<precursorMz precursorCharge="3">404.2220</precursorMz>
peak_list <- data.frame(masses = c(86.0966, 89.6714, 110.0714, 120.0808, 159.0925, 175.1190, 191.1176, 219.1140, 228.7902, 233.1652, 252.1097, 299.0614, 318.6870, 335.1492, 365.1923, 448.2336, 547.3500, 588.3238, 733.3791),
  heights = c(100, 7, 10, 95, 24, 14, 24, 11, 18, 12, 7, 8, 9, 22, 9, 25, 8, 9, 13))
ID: INHIWVLC(cam)R
Assignment confidence: almost certain
Competing matches: none
Mods: carbamidomethylation on C8 | Monoisotopic mass: 1209.6441 Da | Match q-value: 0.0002 | From protein: Probable mitochondrial import inner membrane translocase subunit tin-44 (tin-44, O02161) | Neutral mass: 1209.644 Da
Labelled peaks:
86.10 imm(L/I)
448.23 y(3)+
159.09 imm(W)
335.15 y(2)+
175.12 y(1)+
733.38 y(5)+
110.07 imm(H)
365.19 b(3)+
252.11 int. NH

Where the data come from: The origin of the sample is Caenorhabditis elegans. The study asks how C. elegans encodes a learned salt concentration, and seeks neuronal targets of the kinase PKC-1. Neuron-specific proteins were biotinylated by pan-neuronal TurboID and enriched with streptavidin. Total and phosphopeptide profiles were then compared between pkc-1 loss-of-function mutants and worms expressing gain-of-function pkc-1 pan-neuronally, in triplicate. Sample conditions: material: whole animals, neuronal proteins labelled by TurboID; genotype: pan-neuronal pkc-1(A160E) gain of function; pan-neuronal TurboID; time: young adult; extract: streptavidin-enriched proteins, total peptides. Digested with trypsin. The spectra come from Q Exactive HF, and fragmentation was by HCD.